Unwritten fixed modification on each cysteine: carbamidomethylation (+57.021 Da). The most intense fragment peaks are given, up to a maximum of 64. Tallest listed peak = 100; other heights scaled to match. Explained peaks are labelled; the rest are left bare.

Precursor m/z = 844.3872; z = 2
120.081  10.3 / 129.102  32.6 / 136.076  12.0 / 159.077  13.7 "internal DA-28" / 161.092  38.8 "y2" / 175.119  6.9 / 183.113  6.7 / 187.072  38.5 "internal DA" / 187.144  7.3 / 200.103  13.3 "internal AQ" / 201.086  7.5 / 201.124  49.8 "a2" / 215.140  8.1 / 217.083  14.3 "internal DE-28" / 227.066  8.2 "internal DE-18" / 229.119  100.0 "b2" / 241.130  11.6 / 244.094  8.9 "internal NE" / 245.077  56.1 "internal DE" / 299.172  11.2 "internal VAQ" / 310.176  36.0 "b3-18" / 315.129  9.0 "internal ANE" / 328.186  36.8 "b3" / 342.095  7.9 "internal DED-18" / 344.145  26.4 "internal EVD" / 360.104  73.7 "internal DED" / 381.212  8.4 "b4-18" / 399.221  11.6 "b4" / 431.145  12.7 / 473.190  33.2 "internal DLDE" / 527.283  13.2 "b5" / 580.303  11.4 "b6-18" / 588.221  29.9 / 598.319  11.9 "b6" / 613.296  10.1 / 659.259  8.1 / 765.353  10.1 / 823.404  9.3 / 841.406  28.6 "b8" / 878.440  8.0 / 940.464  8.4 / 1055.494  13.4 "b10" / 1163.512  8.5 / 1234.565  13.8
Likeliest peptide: EVVAQANEVDLDEDAA
Est. probability: 99%
Lower-ranked matches: none
Mods: none
Elemental formula: C69H110N18O31
Matched intensity: 75%
From protein: Large ribosomal subunit protein bL32 (rpmF, A1B362)
Organism: Paracoccus denitrificans
Order not fixed by the main ion series: E1-V2, N7-E8, V9-D10, L11-D14

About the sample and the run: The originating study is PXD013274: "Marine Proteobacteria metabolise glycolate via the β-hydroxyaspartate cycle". Sample organism: Paracoccus denitrificans PD1222. Sample conditions: strain: PD1222; material: cells; time: mid-exponential phase; extract: SDS lysate, tryptic peptides (SP3). Proteins were subjected to digestion with trypsin. MS used: Q Exactive.